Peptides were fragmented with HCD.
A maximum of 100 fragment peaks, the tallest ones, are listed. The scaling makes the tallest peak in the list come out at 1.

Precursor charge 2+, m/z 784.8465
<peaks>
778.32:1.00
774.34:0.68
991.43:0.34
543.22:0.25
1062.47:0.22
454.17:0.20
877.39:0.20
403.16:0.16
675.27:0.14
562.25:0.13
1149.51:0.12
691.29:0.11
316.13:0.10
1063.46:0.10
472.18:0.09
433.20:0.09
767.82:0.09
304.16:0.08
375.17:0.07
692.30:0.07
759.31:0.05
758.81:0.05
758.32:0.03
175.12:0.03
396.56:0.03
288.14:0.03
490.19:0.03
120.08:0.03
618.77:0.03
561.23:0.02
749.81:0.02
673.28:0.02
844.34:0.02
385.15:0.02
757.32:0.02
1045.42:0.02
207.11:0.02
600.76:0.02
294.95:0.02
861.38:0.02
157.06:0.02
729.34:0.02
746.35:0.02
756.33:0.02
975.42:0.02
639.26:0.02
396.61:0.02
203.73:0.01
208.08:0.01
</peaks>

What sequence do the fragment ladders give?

The precursor m/z of 784.8465 at charge 2+ translates to a neutral mass of 1567.678 Da.

We read the y series from the C-terminus, starting from water plus a proton (19.018):
y1 175.12: +156.10 = R
y2 304.16: +129.04 = E
y3 433.20: +129.04 = E
y4 562.25: +129.05 = E
y5 691.29: +129.04 = E
y6 778.32: +87.03 = S
y7 877.39: +99.07 = V
y8 991.43: +114.04 = N
y9 1062.47: +71.04 = A
y10 1149.51: +87.04 = S
Mass difference, last y ion to MH+: 419.18 = a stretch of undetermined residues

Together the steps give <gap 419.18>SANVSEEEER, with each open stretch written as its mass.

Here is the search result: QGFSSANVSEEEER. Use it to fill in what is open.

The gap of 419.18 is QGFS, calculated 419.180.
Peptide mass: 1567.675 Da (calculated).

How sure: confident, 99%
Annotation: y1 at 175.12, y2 at 304.16, y3 at 433.20, y4 at 562.25, y5 at 691.29, y6 at 778.32, y7 at 877.39, y8 at 991.43, y9 at 1062.47, y10 at 1149.51, y11++ at 618.77, b7 at 692.30, y5-H2O at 673.28, b3-NH3 at 316.13, b4-NH3 at 403.16, b5-NH3 at 490.19, b6-NH3 at 561.23, b7-NH3 at 675.27, b8-NH3 at 774.34, b9-NH3 at 861.38, imm F at 120.08